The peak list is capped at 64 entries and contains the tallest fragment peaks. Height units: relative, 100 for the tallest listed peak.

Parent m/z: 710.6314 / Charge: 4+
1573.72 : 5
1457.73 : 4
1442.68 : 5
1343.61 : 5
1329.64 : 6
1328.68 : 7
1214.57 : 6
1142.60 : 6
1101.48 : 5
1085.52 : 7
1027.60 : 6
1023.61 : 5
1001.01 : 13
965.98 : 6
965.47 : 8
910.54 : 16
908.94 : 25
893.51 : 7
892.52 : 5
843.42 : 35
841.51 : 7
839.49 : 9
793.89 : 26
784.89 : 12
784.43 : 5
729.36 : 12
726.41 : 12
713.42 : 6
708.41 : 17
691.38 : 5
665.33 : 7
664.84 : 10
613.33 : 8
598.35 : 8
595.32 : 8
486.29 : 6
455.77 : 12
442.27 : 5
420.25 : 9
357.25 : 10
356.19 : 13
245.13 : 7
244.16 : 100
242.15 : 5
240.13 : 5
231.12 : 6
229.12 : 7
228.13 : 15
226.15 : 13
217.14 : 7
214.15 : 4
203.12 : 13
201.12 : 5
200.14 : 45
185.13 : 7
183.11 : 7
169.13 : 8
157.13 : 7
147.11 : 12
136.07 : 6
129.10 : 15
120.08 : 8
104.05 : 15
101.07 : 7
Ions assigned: 147.11 [y(1)] | 244.16 [y(2)] | 357.25 [y(3)] | 486.29 [y(4)] | 713.42 [y(6)] | 841.51 [y(7)] | 1027.60 [y(8)] | 1142.60 [y(9)] | 1328.68 [y(11)] | 664.84 [y(11)^2] | 1457.73 [y(12)] | 729.36 [y(12)^2] | 793.89 [y(13)^2] | 843.42 [y(14)^2] | 908.94 [y(15)^2] | 965.47 [y(16)^2] | 1001.01 [y(17)^2] | 228.13 [b(2)] | 356.19 [b(3)] | 613.33 [b(6)] | 726.41 [b(7)] | 839.49 [b(8)] | 910.54 [b(9)] | 1023.61 [b(10)] | 129.10 [y(1)-H2O] | 226.15 [y(2)-H2O] | 784.89 [y(13)-H2O^2] | 595.32 [b(6)-H2O] | 708.41 [b(7)-H2O] | 892.52 [b(9)-H2O] | 893.51 [b(9)-NH3] | 200.14 [a(2)] | 157.13 [int. IA-CO] | 183.11 [int. SL-H2O] | 185.13 [int. IA] | 201.12 [int. SL] | 203.12 [int. MV-CO] | 214.15 [int. IQ-CO] | 217.14 [int. LM-CO] | 229.12 [int. VE] | 231.12 [int. MV] | 242.15 [int. IQ] | 245.13 [int. LM] | 101.07 [imm(Q)] | 104.05 [imm(M)] | 665.33 [y(11)^2 13C] | 965.98 [y(16)^2 13C]
Proposed sequence: NIQLGSLIALMVEEGEDWKQVEIPK
ID confidence: secure, 99%
Other contenders: none found
Modified residues: none | Calculated mass: 2838.4837 Da | Matched intensity: 85% | Cleavages seen: 19 of 24 | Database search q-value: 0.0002 | Taxon: Mus musculus | Measured neutral mass: 2838.496 Da | Order taken from the database: N1-I2, L4-S6, G15-E16, Q20-V21

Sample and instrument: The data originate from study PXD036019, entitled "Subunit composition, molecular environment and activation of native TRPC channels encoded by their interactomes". Species listed for the study: Mus musculus and Rattus norvegicus. Sample conditions: material: brain plasma membrane-enriched fraction; genotype: TRPC1 knockout; treatment: affinity purification with anti-TRPC1 antibodies (1A+1B); extract: solubilised in ComplexioLyte CL-91. Cleavage enzyme: trypsin.